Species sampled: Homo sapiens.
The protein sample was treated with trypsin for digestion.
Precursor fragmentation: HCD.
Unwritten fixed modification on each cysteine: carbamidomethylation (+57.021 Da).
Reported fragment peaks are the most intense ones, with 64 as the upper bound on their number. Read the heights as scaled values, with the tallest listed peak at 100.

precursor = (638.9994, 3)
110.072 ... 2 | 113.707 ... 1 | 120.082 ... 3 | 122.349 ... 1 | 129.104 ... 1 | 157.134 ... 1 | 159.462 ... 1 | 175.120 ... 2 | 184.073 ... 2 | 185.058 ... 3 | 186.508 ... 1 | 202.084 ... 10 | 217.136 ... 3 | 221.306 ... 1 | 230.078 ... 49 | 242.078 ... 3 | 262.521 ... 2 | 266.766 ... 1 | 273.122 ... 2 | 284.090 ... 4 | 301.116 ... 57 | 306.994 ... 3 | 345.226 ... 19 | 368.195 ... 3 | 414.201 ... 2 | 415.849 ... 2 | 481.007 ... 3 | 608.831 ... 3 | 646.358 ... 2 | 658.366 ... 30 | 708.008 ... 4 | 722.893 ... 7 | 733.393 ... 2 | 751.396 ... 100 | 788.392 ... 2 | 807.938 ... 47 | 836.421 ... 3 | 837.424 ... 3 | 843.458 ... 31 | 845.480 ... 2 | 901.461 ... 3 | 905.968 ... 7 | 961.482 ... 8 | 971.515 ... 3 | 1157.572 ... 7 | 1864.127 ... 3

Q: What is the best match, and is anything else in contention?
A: NDAIGEVRVPMSSVDLGR
ID confidence: 99%
Other candidates: -

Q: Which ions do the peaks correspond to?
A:
y1	175.120
a2	202.084
b2	230.078
a3	273.122
b3-NH3	284.090
b3	301.116
y3	345.226
b4	414.201
y11(2+)	608.831
y6	646.358
y12(2+)	658.366
y13(2+)	722.893
y7	733.393
y14(2+)	751.396
y15(2+)	807.938
b8-H2O	837.424
y16(2+)	843.458
y9	961.482

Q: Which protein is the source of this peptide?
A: Synaptotagmin-5 (SYT5, O00445), residues 204 to 221.